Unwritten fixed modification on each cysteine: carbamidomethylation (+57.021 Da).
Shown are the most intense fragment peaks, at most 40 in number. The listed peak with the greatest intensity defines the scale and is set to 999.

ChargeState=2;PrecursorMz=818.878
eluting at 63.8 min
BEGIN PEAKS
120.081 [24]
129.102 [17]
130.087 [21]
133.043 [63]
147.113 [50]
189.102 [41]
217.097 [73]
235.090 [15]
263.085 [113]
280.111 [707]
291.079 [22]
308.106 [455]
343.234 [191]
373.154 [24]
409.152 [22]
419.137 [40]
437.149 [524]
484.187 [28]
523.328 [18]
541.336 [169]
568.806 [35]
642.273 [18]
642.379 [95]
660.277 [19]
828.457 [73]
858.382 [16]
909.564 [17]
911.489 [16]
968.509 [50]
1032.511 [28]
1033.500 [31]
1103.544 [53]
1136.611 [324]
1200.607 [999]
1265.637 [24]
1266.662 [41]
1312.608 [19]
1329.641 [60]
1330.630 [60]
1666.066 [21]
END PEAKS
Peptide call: CFEPAGM[Oxidation]WTPTPVK, very high, 99%
Mods: oxidation on M7 | Protein: MIP05510p (CG12973, Q9VP43) | Organism: Drosophila melanogaster | Observed mass: 1635.741 Da | Residues the ladder does not order: C1-F2, G6-M7, P10-T11, P12-V13
Ion assignments: 120.081 is F immonium; 129.102 is y1-H2O; 130.087 is y1-NH3; 133.043 is a1; 147.113 is y1; 280.111 is a2; 308.106 is b2; 343.234 is y3; 373.154 is internal-PAGM[Oxidation]; 409.152 is a3; 419.137 is b3-H2O; 437.149 is b3; 523.328 is y5-H2O; 541.336 is y5; 642.379 is y6; 660.277 is internal-PAGM[Oxidation]WT; 828.457 is y7; 1032.511 is y9; 1103.544 is y10; 1136.611 is y11-CH4SO; 1200.607 is y11; 1312.608 is y12-NH3; 1329.641 is y12

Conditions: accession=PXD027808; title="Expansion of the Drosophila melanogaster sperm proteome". Species of origin: Drosophila melanogaster. The enzyme used for digestion was trypsin. Instrument used: Q Exactive.